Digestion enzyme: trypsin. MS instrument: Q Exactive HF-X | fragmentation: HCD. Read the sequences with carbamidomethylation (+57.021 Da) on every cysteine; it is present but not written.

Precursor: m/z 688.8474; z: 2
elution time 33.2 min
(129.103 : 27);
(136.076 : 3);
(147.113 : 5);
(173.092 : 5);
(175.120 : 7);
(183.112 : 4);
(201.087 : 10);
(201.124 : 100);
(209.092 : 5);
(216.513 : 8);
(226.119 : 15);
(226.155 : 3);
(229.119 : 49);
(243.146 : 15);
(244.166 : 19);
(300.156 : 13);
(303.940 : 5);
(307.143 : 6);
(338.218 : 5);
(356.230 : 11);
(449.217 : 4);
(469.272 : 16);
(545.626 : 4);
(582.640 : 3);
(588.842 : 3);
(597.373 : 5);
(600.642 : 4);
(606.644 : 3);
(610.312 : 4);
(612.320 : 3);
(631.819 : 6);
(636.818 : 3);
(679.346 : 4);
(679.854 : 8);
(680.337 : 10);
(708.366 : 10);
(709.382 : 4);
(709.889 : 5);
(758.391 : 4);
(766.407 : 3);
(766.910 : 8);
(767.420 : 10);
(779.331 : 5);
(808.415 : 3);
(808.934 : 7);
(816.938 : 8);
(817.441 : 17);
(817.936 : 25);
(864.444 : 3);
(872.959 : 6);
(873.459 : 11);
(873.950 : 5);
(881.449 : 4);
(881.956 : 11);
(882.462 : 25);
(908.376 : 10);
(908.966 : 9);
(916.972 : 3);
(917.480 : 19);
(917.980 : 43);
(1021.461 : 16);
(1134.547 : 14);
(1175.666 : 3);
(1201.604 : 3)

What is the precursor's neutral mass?
The neutral mass is 1375.680 Da, from (m/z − 1.00728) × 2.

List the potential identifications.
  NKLIENTDAACK (prob. 0.99)

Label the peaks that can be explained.
| m/z | ion |
|---|---|
| 129.103 | y1-H2O |
| 147.113 | y1 |
| 226.119 | b2-NH3 |
| 243.146 | b2 |
| 307.143 | y2 |
| 338.218 | b3-H2O |
| 356.230 | b3 |
| 449.217 | y4 |
| 631.819 | y11++ |
| 680.337 | prec-NH3++ |
| 779.331 | y7 |
| 908.376 | y8 |
| 1021.461 | y9 |
| 1134.547 | y10 |

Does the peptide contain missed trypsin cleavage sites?
The chain stayed uncut after K2, which makes 1.

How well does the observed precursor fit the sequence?
Calculated m/z 688.8456 implies an error of +2.7 ppm.